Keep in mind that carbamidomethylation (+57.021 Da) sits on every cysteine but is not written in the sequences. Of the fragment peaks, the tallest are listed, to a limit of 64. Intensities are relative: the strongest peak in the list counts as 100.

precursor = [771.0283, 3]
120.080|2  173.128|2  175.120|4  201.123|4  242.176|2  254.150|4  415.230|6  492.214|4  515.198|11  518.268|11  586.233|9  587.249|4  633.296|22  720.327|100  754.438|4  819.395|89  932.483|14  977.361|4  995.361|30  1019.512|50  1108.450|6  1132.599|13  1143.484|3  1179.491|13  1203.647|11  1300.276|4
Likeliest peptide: SSM[Oxidation]GLDGESDLALSLVSDNTQR - 0.99
Elemental formula: C92H155N27O40S; Calculated monoisotopic mass: 2310.0645 Da; Matched intensity: 88%; Source protein: Protein sly1 homolog (LOC113497207, A0A7E5VWE7); Location: 344-365; Protein's organism: Trichoplusia ni; Neutral mass: 2310.063 Da
Matched peaks: y1+ at 175.120; y4+ at 518.268; y5+ at 633.296; y6+ at 720.327; y7+ at 819.395; y8+ at 932.483; y9+ at 1019.512; y10+ at 1132.599; y11+ at 1203.647; b5+ at 492.214; b10+ at 995.361; b11+ at 1108.450; b12+ at 1179.491; b10-H2O+ at 977.361; internal LS-CO at 173.128; internal LS at 201.123

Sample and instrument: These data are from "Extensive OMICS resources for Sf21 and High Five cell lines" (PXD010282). The study's record names Spodoptera frugiperda and Trichoplusia ni. Sample conditions: strain: High Five; material: cells; extract: tryptic peptides, high pH reversed-phase prefractionated; method: MaxQuant Andromeda peak list, HCD FTMS. The digestion used trypsin. Fragments with a clear isotope pattern were recalculated as singly charged ions.